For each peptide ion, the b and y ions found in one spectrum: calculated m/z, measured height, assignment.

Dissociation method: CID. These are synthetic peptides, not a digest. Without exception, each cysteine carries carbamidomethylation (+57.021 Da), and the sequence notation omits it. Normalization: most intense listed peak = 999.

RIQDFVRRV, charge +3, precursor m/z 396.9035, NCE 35
{118.086, 4} "y1"
{199.629, 4} "b3^2"
{215.648, 2} "y3^2"
{257.143, 2} "b4^2"
{265.182, 8} "y4^2"
{270.192, 14} "b2"
{274.187, 6} "y2"
{338.716, 999} "y5^2"
{380.211, 10} "b6^2"
{430.288, 2} "y3"
{458.262, 16} "b7^2"
{460.259, 20} "y7^2"
{513.278, 563} "b4"
{516.801, 43} "y8^2"
{536.312, 18} "b8^2"
{660.346, 18} "b5"
{676.425, 9} "y5"
{759.415, 3} "b6"
{915.516, 1} "b7"
{919.511, 1} "y7"

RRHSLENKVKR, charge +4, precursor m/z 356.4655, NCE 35
{150.761, 5} "b3^3"
{157.108, 81} "b2^2"
{175.119, 454} "y1"
{177.464, 8} "y4^3"
{201.645, 327} "y3^2"
{215.478, 3} "y5^3"
{225.638, 39} "b3^2"
{258.492, 48} "y6^3"
{260.481, 123} "b6^3"
{265.692, 182} "y4^2"
{269.154, 50} "b4^2"
{296.187, 63} "y7^3"
{303.214, 688} "y2"
{313.210, 245} "b2"
{322.714, 519} "y5^2"
{325.198, 200} "y8^3"
{341.193, 733} "b8^3"
{370.884, 159} "y9^3"
{374.216, 387} "b9^3"
{387.235, 74} "y6^2"
{390.217, 999} "b6^2"
{402.282, 600} "y3"
{416.914, 440} "b10^3"
{422.918, 136} "y10^3"
{443.777, 55} "y7^2"
{447.239, 336} "b7^2"
{450.268, 169} "b3"
{487.293, 72} "y8^2"
{511.286, 615} "b8^2"
{530.377, 3} "y4"
{537.300, 11} "b4"
{555.823, 20} "y9^2"
{633.873, 42} "y10^2"
{644.420, 23} "y5"

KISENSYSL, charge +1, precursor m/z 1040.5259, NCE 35
{329.218, 19} "b3"
{382.197, 42} "y3"
{458.261, 126} "b4"
{469.229, 9} "y4"
{572.304, 99} "b5"
{583.272, 30} "y5"
{659.336, 201} "b6"
{712.315, 28} "y6"
{799.347, 77} "y7"
{822.399, 999} "b7"
{909.431, 697} "b8"
{912.431, 96} "y8"

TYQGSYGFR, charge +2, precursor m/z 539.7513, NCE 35
{175.119, 16} "y1"
{265.118, 227} "b2"
{271.640, 3} "y4^2"
{315.156, 5} "y5^2"
{322.187, 32} "y2"
{379.209, 125} "y3"
{393.177, 105} "b3"
{407.696, 470} "y7^2"
{450.198, 29} "b4"
{489.227, 51} "y8^2"
{542.272, 1} "y4"
{629.304, 87} "y5"
{686.326, 652} "y6"
{700.294, 29} "b6"
{757.315, 10} "b7"
{814.384, 999} "y7"
{904.384, 23} "b8"
{977.448, 3} "y8"

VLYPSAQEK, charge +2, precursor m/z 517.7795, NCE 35
{147.113, 2} "y1"
{213.160, 326} "b2"
{238.129, 1} "y4^2"
{276.155, 6} "y2"
{330.172, 12} "y6^2"
{376.223, 394} "b3"
{404.214, 6} "y3"
{411.703, 775} "y7^2"
{468.245, 18} "y8^2"
{473.276, 9} "b4"
{475.251, 7} "y4"
{560.308, 3} "b5"
{562.283, 16} "y5"
{631.345, 1} "b6"
{659.336, 999} "y6"
{759.404, 4} "b7"
{822.399, 787} "y7"
{888.446, 8} "b8"
{935.483, 14} "y8"

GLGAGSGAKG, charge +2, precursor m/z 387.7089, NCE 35
{171.113, 81} "b2"
{204.134, 27} "y2"
{210.116, 1} "y5^2"
{228.134, 31} "b3"
{274.145, 8} "y7^2"
{275.171, 8} "y3"
{299.171, 61} "b4"
{302.656, 22} "y8^2"
{332.193, 57} "y4"
{350.193, 999} "b9^2"
{356.193, 42} "b5"
{359.198, 169} "y9^2"
{419.225, 13} "y5"
{443.225, 20} "b6"
{476.246, 124} "y6"
{500.246, 7} "b7"
{547.283, 27} "y7"
{571.283, 29} "b8"
{604.305, 318} "y8"
{699.378, 45} "b9"

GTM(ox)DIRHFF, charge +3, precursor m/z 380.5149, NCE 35
{159.076, 20} "b2"
{166.086, 217} "y1"
{313.155, 26} "y2"
{360.203, 811} "y5^2"
{414.195, 34} "b7^2"
{417.716, 23} "y6^2"
{421.139, 132} "b4"
{450.214, 4} "y3"
{487.729, 999} "b8^2"
{491.234, 317} "y7^2"
{534.223, 20} "b5"
{541.758, 11} "y8^2"
{606.315, 1} "y4"
{690.324, 1} "b6"
{719.399, 1} "y5"
{827.383, 1} "b7"

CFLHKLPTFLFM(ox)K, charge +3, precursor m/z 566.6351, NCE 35
{221.112, 17} "y3^2"
{279.628, 22} "b4^2"
{294.148, 52} "y2"
{308.106, 152} "b2"
{343.676, 100} "b5^2"
{351.188, 29} "y5^2"
{400.218, 585} "b6^2"
{401.712, 72} "y6^2"
{421.190, 148} "b3"
{441.217, 196} "y3"
{448.744, 132} "b7^2"
{450.238, 851} "y7^2"
{499.268, 259} "b8^2"
{506.780, 111} "y8^2"
{554.301, 601} "y4"
{558.249, 999} "b4"
{570.828, 21} "y9^2"
{572.802, 87} "b9^2"
{629.344, 153} "b10^2"
{639.357, 524} "y10^2"
{686.344, 207} "b5"
{695.899, 444} "y11^2"
{701.369, 364} "y5"
{769.434, 35} "y12^2"
{776.396, 160} "b12^2"
{799.428, 296} "b6"
{802.417, 134} "y6"
{899.470, 403} "y7"
{997.529, 14} "b8"
{1012.554, 76} "y8"
{1140.649, 9} "y9"
{1144.597, 6} "b9"
{1257.681, 3} "b10"

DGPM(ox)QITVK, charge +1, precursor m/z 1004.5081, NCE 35
{347.229, 15} "y3"
{417.144, 16} "b4"
{460.313, 23} "y4"
{545.202, 45} "b5"
{588.372, 16} "y5"
{658.286, 105} "b6"
{735.407, 11} "y6"
{759.334, 58} "b7"
{832.460, 35} "y7"
{858.403, 163} "b8"
{889.481, 999} "y8"

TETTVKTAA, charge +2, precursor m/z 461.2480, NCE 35
{161.092, 18} "y2"
{231.098, 529} "b2"
{262.140, 35} "y3"
{295.679, 7} "y6^2"
{330.682, 1} "b6^2"
{332.145, 90} "b3"
{346.203, 30} "y7^2"
{381.206, 22} "b7^2"
{390.235, 156} "y4"
{410.724, 18} "y8^2"
{416.724, 194} "b8^2"
{433.193, 42} "b4"
{489.303, 95} "y5"
{532.261, 93} "b5"
{590.351, 188} "y6"
{660.356, 30} "b6"
{691.398, 999} "y7"
{761.404, 50} "b7"
{820.441, 5} "y8"
{832.441, 86} "b8"

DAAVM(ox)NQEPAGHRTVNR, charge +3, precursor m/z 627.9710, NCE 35
{187.071, 32} "b2"
{245.143, 1} "y4^2"
{258.108, 116} "b3"
{289.162, 1} "y2"
{323.193, 8} "y5^2"
{357.177, 48} "b4"
{388.230, 4} "y3"
{391.723, 10} "y6^2"
{420.233, 27} "y7^2"
{455.752, 8} "y8^2"
{489.278, 10} "y4"
{504.212, 244} "b5"
{504.278, 244} "y9^2"
{568.800, 196} "y10^2"
{618.255, 15} "b6"
{619.267, 52} "b12^2"
{645.379, 1} "y5"
{689.850, 433} "y12^2"
{746.314, 23} "b7"
{763.368, 999} "y13^2"
{782.438, 14} "y6"
{875.356, 32} "b8"
{883.939, 2} "y16^2"
{910.497, 1} "y8"
{972.409, 2} "b9"
{1007.549, 3} "y9"
{1043.446, 6} "b10"
{1100.468, 1} "b11"

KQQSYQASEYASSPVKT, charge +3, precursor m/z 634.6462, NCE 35
{236.629, 1} "b4^2"
{248.160, 64} "y2"
{257.161, 9} "b2"
{266.160, 1} "y5^2"
{318.161, 4} "b5^2"
{345.195, 3} "y7^2"
{347.229, 5} "y3"
{382.190, 17} "b6^2"
{385.219, 12} "b3"
{417.709, 89} "b7^2"
{444.282, 120} "y4"
{461.225, 51} "b8^2"
{472.251, 19} "b4"
{491.248, 7} "y9^2"
{525.746, 117} "b9^2"
{531.314, 96} "y5"
{534.764, 19} "y10^2"
{570.283, 36} "y11^2"
{607.278, 147} "b10^2"
{618.346, 132} "y6"
{634.312, 13} "y12^2"
{635.315, 13} "b5"
{642.796, 164} "b11^2"
{686.312, 258} "b12^2"
{689.383, 96} "y7"
{729.828, 100} "b13^2"
{759.360, 6} "y14^2"
{763.373, 44} "b6"
{778.355, 26} "b14^2"
{823.389, 3} "y15^2"
{827.889, 999} "b15^2"
{834.410, 195} "b7"
{852.446, 95} "y8"
{887.418, 9} "y16^2"
{891.936, 808} "b16^2"
{921.442, 27} "b8"
{981.489, 18} "y9"
{1050.485, 97} "b9"
{1068.521, 17} "y10"
{1139.558, 18} "y11"
{1213.548, 6} "b10"
{1267.616, 1} "y12"
{1284.585, 4} "b11"
{1371.618, 3} "b12"
{1458.650, 6} "b13"
{1654.771, 1} "b15"